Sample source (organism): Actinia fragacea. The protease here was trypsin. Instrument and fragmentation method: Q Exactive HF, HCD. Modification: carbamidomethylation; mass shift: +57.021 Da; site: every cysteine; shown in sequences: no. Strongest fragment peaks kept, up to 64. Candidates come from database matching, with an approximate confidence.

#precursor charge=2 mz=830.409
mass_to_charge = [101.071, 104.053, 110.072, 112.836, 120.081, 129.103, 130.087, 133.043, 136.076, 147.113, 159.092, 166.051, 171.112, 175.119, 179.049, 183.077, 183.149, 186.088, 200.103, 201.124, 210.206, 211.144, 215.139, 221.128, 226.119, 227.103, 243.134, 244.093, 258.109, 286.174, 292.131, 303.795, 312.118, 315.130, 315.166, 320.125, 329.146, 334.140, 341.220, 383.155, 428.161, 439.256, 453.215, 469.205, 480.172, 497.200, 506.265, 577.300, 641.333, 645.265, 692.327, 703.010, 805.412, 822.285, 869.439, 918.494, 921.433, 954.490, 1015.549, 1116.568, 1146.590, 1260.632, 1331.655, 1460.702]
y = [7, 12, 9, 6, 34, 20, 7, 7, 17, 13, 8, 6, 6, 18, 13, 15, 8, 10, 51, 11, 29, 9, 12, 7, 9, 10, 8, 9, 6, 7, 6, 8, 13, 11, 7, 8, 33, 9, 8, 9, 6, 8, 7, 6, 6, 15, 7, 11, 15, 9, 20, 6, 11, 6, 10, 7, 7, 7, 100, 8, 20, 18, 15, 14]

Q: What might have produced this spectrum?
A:
1. AQEANMPLLDAMLDK: 99%

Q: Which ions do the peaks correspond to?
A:
immonium Q	101.071
immonium M	104.053
y1-18	129.103
y1-17	130.087
y1	147.113
b2-17	183.077
int. PL-28	183.149
int. AN	186.088
b2	200.103
int. PL	211.144
int. QE	258.109
b3-17	312.118
int. EAN	315.130
b3	329.146
b4-17	383.155
int. PLLD	439.256
b5-17	497.200
y4	506.265
y5	577.300
int. PLLDAM	641.333
b6	645.265
y6	692.327
y7	805.412
y8	918.494
y9	1015.549
y10	1146.590
y11	1260.632
y13	1460.702